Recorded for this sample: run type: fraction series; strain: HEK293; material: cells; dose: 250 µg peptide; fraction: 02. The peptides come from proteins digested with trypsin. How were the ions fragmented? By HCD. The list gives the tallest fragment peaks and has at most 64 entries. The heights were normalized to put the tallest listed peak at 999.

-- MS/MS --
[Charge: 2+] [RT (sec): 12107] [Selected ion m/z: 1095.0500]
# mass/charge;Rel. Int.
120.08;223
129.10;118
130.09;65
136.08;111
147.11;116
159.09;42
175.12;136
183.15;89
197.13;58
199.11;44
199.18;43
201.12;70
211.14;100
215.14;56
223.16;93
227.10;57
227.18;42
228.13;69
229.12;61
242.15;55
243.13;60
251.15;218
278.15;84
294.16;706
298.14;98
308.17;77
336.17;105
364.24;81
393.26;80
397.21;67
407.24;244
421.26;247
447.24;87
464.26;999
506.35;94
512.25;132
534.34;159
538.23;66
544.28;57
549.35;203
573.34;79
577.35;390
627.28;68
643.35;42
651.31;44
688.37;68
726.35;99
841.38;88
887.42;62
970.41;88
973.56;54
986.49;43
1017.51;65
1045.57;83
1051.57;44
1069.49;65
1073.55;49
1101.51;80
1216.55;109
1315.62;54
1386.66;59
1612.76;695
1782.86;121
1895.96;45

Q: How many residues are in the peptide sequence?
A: The peptide is 19 residues long.

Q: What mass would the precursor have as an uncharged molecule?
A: Take the m/z, subtract 1.00728, multiply what remains by 2, and you get 2188.085 Da.

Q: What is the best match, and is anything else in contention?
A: [Carbamyl]-LHLGIPEAVFVEDVDSFMK
Confidence in the match: very high, 99%

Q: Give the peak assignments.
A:
- 147.11: y1
- 278.15: y2
- 512.25: y4
- 627.28: y5
- 726.35: y6
- 841.38: y7
- 970.41: y8
- 1069.49: y9
- 1216.55: y10
- 1315.62: y11
- 1386.66: y12
- 1612.76: y14
- 1782.86: y16
- 1895.96: y17
- 294.16: b2
- 407.24: b3
- 464.26: b4
- 577.35: b5
- 973.56: b9
- 130.09: y1-NH3
- 129.10: a1
- 549.35: a5
- 183.15: internal-IP-CO
- 199.11: internal-PE-CO
- 201.12: internal-VE-CO
- 211.14: internal-IP
- 223.16: internal-HL-CO
- 227.10: internal-PE
- 229.12: internal-VE
- 251.15: internal-HL
- 298.14: internal-PEA
- 308.17: internal-HLG
- 397.21: internal-GIPE
- 421.26: internal-HLGI
- 544.28: internal-PEAVF
- 643.35: internal-PEAVFV
- 120.08: immonium F

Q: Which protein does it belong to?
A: Prefoldin subunit 3 (VBP1, P61758), residues 21 to 39.

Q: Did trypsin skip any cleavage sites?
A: None present.